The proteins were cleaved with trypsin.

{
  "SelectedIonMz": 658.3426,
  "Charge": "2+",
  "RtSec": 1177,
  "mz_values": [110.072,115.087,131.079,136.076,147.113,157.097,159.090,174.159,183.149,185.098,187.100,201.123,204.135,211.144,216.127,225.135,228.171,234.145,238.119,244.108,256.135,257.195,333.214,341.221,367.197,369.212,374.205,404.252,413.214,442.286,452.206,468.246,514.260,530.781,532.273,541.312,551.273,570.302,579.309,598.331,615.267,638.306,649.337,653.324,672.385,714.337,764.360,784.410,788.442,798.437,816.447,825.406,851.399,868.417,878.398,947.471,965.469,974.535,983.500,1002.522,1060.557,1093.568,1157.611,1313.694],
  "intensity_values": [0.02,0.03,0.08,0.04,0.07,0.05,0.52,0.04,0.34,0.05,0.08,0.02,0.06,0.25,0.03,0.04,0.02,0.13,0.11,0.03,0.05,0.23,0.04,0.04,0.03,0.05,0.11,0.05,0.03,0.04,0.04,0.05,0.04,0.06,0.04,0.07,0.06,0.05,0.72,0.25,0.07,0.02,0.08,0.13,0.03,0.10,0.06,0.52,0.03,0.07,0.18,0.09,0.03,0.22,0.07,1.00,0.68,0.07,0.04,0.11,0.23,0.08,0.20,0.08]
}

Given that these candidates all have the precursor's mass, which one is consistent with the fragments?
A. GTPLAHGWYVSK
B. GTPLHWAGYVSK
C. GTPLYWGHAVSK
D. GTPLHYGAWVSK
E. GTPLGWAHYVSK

C fits best.

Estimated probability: 0.99
Interpreted peaks:
y1: 147.113
y2: 234.145
y3: 333.214
y4: 404.252
y5: 541.312
y6: 598.331
y7: 784.410
y8: 947.471
y9: 1060.557
y9^2: 530.781
y10: 1157.611
y10^2: 579.309
b4: 369.212
b5: 532.273
y10-H2O^2: 570.302
b3-H2O: 238.119
b5-H2O: 514.260
b9-H2O: 965.469
a2: 131.079
a4: 341.221
p-H2O^2: 649.337
internal PL-CO: 183.149
internal PL: 211.144
internal WG: 244.108
internal PLY: 374.205
internal WGHA: 452.206
immonium H: 110.072
immonium Y: 136.076
immonium W: 159.090